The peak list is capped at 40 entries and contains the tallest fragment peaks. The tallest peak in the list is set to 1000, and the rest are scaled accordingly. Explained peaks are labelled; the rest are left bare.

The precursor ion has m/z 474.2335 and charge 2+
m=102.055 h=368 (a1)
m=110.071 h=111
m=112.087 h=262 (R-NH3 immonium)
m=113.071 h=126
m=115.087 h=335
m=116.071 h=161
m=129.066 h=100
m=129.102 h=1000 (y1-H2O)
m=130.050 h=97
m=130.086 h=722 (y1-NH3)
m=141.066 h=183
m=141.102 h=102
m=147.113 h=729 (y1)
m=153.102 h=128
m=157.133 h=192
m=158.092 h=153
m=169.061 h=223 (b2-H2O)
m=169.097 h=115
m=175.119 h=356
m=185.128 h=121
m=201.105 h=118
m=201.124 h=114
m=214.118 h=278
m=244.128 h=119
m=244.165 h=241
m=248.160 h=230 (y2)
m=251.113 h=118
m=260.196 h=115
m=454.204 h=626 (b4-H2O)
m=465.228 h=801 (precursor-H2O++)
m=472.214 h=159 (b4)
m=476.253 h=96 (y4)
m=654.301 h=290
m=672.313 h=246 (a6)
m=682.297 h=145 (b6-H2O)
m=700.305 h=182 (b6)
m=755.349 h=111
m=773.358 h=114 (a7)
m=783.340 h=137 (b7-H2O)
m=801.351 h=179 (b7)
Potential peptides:
1. EGERPMTK 0.65
Measured neutral mass: 946.452 Da

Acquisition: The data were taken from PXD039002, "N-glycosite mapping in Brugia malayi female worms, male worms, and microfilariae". The sample comes from Brugia malayi. Experimental condition: material: microfilariae; time: microfilariae; treatment: PNGase F deglycosylation in 18O water; extract: total tryptic peptides (no enrichment). Peptides were generated by digestion with trypsin. MS/MS on Q Exactive, fragmentation by HCD.